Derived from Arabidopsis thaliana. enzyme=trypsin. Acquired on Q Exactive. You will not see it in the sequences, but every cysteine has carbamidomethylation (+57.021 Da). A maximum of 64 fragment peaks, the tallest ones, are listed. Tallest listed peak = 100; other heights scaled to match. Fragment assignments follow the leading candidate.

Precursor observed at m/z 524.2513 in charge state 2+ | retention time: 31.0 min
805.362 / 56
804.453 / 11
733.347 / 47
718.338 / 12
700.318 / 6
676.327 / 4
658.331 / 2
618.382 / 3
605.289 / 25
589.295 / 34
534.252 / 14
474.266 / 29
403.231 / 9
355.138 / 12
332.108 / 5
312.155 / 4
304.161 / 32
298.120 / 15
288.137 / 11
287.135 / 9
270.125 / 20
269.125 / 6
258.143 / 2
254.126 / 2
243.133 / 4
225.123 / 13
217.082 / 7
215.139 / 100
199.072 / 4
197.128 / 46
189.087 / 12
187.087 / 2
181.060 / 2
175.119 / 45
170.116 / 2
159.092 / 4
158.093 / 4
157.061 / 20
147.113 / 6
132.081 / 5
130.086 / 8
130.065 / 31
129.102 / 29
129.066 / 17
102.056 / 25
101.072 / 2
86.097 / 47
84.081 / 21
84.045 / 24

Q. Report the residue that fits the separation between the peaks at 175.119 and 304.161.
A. The two peaks differ by 129.042; this matches glutamate (E), residue mass 129.043.

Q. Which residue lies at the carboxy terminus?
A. R (arginine).

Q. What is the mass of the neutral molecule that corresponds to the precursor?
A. 1046.488 Da, where the mass equals 2 times (m/z − 1.00728).

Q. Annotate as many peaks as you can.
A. 84.045 (immonium E-18); 86.097 (immonium L/I); 102.056 (a1); 158.093 (y1-17); 175.119 (y1); 189.087 (int(SE-28)); 199.072 (int(SE-18)); 215.139 (a2); 217.082 (int(SE)); 225.123 (b2-18); 243.133 (b2); 287.135 (y2-17); 304.161 (y2); 312.155 (b3-18); 332.108 (int(SED)); 403.231 (y3); 474.266 (y4); 589.295 (y5); 700.318 (y6-18); 718.338 (y6); 805.362 (y7)

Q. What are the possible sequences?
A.
1. ELSEDAVER [confident]
Looks chimeric with: EWGAATEER/2 at m/z 524.74, with 534.252 (y4); 605.289 (y5); 676.327 (y6); 733.347 (y7)